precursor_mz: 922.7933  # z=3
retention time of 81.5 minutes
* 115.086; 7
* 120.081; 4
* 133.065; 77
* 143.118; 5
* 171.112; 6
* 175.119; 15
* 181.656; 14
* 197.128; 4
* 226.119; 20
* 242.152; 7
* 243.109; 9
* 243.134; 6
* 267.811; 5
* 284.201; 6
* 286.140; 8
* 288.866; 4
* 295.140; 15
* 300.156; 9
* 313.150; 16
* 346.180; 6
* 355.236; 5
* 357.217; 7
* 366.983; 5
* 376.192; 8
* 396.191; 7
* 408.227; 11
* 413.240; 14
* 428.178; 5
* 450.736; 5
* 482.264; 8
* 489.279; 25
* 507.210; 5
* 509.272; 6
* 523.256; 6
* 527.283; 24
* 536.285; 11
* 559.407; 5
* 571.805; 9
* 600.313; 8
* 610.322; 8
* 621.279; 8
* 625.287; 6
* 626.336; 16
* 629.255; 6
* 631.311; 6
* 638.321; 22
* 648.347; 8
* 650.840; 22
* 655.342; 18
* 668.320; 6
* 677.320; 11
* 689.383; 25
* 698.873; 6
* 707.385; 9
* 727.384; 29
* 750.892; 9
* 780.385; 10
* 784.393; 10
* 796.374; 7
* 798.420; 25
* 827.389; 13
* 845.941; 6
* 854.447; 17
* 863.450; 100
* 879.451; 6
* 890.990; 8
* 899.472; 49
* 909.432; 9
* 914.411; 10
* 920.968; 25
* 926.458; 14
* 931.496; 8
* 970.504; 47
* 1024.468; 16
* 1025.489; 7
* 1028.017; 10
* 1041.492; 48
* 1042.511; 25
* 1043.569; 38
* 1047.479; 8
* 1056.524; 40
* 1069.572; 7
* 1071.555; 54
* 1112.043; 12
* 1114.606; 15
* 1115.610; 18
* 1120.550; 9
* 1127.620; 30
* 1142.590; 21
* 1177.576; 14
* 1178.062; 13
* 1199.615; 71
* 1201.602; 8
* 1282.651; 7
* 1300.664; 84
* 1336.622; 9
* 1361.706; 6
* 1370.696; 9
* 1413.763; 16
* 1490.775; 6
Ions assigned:
175.12	y1
489.28	y5
626.34	y6
727.38	y7
798.42	y8
899.47	y9
970.50	y10
1071.56	y11
536.29	y11++
1142.59	y12
571.81	y12++
1199.62	y13
600.31	y13++
1300.66	y14
650.84	y14++
1413.76	y15
707.39	y15++
750.89	y16++
863.45	y18++
920.97	y19++
1028.02	y21++
1056.52	y22++
1120.55	y23++
1177.58	y24++
171.11	b2
284.20	b3
413.24	b4
527.28	b5
655.34	b6
827.39	b8
926.46	b9
1041.49	b10
1282.65	y14-H2O
698.87	y15-NH3++
854.45	y18-H2O++
1112.04	y23-NH3++
509.27	b5-H2O
638.32	b6-NH3
909.43	b9-NH3
1024.47	b10-NH3
1336.62	b13-NH3
143.12	a2
226.12	PQ internal
243.11	NQ internal
243.13	LE internal
295.14	PQS-H2O internal
300.16	GLE internal
313.15	PQS internal
428.18	DPQS internal
Rank 1: LGLENQGDVDPQSITGATATATHGTGVR - 0.99
PTMs: none | Theoretical neutral mass: 2765.3580 Da | Precursor mass error: +0.0 ppm | From protein: L-gulono-1,4-lactone dehydrogenase (Rv1771, P9WIT3) | Organism: Mycobacterium tuberculosis | Order not shown by the fragments: L1-G2, P11-Q12, G24-V27

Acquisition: Sample origin: Mycobacterium tuberculosis H37Rv. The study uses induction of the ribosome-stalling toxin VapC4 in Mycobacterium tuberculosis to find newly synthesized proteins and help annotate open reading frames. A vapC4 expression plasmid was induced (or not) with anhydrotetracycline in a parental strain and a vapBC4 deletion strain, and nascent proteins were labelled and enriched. The digest was prepared with trypsin. The mass spectrometer was Orbitrap Eclipse.